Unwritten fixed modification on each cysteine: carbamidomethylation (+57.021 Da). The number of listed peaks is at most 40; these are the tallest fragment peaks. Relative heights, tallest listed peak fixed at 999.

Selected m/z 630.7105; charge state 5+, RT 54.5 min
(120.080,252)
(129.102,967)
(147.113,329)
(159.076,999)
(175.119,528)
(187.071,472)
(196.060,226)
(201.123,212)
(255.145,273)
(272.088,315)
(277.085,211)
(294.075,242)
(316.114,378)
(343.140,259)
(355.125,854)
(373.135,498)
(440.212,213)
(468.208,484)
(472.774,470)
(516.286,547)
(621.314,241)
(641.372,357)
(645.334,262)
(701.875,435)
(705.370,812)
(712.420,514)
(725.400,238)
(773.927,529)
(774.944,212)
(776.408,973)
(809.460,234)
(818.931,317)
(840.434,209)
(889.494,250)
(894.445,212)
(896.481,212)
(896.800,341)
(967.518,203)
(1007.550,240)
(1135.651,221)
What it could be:
1) DAEM[Oxidation]PATEKDLAEDAPWKKIQQNTFTR (probable, 90%)
Elemental formula: C136H213N37O47S | Mass error: +0.8 ppm | Bond coverage: 7 of 26 | Neutral mass: 3148.516 Da | Residues whose order the peaks leave open: D1-A2, M4-A6, T7-A15, W17-I20, Q21-T26
Assigned peaks:
120.080 → F immonium
159.076 → a2
175.119 → y1
187.071 → b2
316.114 → b3
516.286 → y12^3
725.400 → y11^2
773.927 → y12^2
840.434 → y21^3
894.445 → y7

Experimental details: The specimen is from Homo sapiens. Conditions of this sample: clinical group: histologically normal; time: fetal; material: gut; extract: basic reversed-phase peptide fractionation; method: basic reversed-phase fractionation, LTQ Orbitrap Elite; fraction: 24. Protein digestion was performed with trypsin. Fragmentation technique: HCD.